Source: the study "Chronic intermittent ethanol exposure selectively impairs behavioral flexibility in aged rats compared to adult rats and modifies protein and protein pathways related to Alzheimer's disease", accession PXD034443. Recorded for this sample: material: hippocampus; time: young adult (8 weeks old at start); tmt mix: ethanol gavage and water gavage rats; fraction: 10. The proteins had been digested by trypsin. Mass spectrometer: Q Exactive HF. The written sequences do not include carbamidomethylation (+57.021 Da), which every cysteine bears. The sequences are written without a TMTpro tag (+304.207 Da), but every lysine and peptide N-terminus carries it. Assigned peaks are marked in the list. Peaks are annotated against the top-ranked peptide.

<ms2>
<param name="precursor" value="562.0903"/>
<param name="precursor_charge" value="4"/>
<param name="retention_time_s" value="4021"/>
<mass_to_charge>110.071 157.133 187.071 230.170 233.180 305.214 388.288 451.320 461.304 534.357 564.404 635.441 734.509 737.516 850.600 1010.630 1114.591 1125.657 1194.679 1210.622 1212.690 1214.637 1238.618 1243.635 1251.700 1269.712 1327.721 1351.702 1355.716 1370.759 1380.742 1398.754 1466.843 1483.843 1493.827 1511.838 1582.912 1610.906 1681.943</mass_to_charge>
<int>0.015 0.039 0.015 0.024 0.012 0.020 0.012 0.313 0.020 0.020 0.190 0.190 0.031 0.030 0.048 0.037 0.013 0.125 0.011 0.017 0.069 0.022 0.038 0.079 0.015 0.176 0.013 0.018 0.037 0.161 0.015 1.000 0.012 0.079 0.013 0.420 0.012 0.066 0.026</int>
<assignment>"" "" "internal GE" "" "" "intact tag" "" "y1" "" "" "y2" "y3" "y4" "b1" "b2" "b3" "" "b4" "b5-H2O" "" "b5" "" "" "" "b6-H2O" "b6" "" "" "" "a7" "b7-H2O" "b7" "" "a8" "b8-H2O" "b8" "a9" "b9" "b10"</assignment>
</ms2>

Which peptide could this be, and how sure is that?
KLCDSGELVAIK, probability 99%

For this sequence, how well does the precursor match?
The calculated m/z comes out at 562.0906, for an error of -0.5 ppm.